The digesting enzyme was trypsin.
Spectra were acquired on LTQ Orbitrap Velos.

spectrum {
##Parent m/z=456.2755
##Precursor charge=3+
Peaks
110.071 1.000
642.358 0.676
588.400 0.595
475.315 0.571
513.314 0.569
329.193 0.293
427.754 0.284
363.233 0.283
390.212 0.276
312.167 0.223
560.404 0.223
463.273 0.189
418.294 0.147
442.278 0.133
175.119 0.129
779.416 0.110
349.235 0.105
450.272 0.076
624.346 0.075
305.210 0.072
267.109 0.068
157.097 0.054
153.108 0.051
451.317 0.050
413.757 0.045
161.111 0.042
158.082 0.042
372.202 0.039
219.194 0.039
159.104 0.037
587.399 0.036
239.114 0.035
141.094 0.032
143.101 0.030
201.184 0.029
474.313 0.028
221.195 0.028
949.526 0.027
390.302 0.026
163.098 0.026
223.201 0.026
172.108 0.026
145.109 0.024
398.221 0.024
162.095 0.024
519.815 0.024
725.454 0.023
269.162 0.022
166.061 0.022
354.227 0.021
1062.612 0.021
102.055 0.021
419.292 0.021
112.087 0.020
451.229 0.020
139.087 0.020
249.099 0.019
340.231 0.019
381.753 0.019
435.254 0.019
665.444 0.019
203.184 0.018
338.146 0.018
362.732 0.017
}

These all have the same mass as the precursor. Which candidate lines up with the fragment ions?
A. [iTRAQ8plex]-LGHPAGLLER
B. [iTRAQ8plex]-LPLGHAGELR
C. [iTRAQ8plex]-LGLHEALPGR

C = [iTRAQ8plex]-LGLHEALPGR. How many b and y ions does each candidate match? 4 for A, 3 for B and 16 for C.

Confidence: 99%
Ion assignments:
m/z 110.071: Imm-H
m/z 642.358: y_6
m/z 588.400: b_3
m/z 475.315: b_2
m/z 513.314: y_5
m/z 329.193: y_3
m/z 427.754: b_5^2+
m/z 363.233: b_4^2+
m/z 390.212: y_7^2+
m/z 312.167: y_3-17
m/z 560.404: a_3
m/z 463.273: b_6^2+
m/z 418.294: b_1
m/z 442.278: y_4
m/z 175.119: y_1
m/z 779.416: y_7
m/z 450.272: parent-18^3+
m/z 624.346: y_6-18
m/z 305.210: whole tag
m/z 267.109: internal-HE
m/z 239.114: internal-HE-28
m/z 949.526: y_9
m/z 390.302: a_1
m/z 519.815: b_7^2+
m/z 725.454: b_4
m/z 354.227: b_4-18^2+
m/z 102.055: Imm-E
m/z 112.087: Imm-R-17
m/z 451.229: internal-LHEA
m/z 249.099: internal-HE-18
m/z 338.146: internal-HEA